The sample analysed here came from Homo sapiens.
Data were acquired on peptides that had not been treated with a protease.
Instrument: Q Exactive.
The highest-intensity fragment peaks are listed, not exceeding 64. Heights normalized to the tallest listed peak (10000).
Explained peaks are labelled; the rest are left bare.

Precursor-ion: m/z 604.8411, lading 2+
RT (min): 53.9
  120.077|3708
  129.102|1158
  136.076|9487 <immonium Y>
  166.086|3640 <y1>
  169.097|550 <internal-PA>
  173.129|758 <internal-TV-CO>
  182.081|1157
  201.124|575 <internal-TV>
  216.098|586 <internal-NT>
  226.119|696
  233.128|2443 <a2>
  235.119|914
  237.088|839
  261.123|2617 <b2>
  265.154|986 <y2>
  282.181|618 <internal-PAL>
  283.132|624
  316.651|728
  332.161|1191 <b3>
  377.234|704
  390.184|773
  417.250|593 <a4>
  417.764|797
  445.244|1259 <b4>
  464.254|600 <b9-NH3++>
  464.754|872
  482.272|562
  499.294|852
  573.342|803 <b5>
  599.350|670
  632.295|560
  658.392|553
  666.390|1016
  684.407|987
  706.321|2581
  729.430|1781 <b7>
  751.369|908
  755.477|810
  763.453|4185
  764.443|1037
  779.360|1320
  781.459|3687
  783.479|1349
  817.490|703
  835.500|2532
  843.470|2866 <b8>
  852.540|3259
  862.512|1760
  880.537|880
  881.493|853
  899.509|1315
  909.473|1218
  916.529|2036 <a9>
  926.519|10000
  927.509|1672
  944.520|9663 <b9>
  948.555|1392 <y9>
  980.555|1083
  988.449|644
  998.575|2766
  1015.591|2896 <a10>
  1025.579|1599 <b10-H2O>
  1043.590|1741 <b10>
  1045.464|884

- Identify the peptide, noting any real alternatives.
  YPALKGVNTVF [0.99]